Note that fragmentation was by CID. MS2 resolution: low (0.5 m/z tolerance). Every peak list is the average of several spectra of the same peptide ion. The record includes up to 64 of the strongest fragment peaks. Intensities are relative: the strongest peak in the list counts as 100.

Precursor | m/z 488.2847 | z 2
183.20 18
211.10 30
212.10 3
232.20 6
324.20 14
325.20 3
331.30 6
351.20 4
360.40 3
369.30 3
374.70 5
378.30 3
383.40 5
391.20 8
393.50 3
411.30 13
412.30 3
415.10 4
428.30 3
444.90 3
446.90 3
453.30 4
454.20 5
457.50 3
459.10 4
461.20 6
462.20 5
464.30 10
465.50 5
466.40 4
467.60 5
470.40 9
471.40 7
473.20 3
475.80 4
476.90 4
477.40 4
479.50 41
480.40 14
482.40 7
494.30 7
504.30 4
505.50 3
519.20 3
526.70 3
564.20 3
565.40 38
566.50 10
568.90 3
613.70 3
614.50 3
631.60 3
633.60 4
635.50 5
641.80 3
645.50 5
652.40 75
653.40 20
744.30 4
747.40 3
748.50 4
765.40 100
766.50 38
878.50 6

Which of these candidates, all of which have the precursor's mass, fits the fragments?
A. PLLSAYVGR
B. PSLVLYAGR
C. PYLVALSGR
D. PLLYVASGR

PLLSAYVGR, choice A. The matched b and y ions number 14 for A, 4 for B, 5 for C and 8 for D.

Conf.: confident, 99%
Ions assigned: 232.20 is y2, 331.30 is y3, 494.30 is y4, 565.40 is y5, 652.40 is y6, 765.40 is y7, 878.50 is y8, 211.10 is b2, 324.20 is b3, 411.30 is b4, 482.40 is b5, 645.50 is b6, 747.40 is y7-H2O, 748.50 is y7-NH3, 464.30 is b5-H2O, 183.20 is a2, 479.50 is prec-H2O^2+, 412.30 is b4 isotope, 566.50 is y5 isotope, 653.40 is y6 isotope, 766.50 is y7 isotope